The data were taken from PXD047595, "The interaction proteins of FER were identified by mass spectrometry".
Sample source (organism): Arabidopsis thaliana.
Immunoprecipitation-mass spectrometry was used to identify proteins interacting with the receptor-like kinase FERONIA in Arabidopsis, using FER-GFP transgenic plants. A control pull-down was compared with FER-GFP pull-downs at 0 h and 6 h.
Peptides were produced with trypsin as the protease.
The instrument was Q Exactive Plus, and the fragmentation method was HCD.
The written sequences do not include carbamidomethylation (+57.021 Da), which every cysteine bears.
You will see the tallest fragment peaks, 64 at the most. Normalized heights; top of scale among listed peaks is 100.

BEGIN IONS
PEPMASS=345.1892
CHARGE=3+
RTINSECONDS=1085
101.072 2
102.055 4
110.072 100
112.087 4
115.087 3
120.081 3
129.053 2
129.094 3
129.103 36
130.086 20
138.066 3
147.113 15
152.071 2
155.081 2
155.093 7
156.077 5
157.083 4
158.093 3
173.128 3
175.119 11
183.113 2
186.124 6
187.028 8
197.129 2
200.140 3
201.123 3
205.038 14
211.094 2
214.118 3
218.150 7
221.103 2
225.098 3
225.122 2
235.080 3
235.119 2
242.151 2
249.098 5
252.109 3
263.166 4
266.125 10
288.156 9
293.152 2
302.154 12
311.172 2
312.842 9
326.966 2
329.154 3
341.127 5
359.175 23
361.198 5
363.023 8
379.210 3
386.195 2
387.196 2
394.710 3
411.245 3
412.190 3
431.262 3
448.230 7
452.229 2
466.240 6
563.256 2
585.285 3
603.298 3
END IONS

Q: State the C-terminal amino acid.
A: Lysine, K.

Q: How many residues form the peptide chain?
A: Residues: 9.

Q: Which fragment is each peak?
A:
ion	m/z
y1 +K	147.11
y2 +A	218.15
y4 +NV	431.26
b2 +HQ	266.13
b3 +L	379.21
b4 +S	466.24
b5 +H	603.30
b5²⁺	302.15
b6²⁺ +N	359.18
y1-H2O	129.10
y1-NH3	130.09
y2-H2O	200.14
y2-NH3	201.12
b2-NH3	249.10
b3-H2O	361.20
b4-H2O	448.23
b5-H2O	585.29
b5-H2O²⁺	293.15
int. NV-CO	186.12
int. NV	214.12
int. SH	225.10
int. QL	242.15
int. HN	252.11
int. LSHN	452.23
Imm-Q	101.07
Imm-H	110.07

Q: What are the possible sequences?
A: HQLSHNVAK
Estimated probability: 0.99

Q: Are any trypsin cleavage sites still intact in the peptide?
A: The peptide contains none.

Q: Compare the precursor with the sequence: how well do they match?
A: Calculated m/z 345.1894 implies an error of -0.7 ppm.

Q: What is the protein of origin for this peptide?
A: NADH--cytochrome b5 reductase 1 (CBR1, Q9ZNT1), residues 56 to 64 (shared; other genes: 1).

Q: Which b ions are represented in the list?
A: b2, b3, b4, b5 and b6.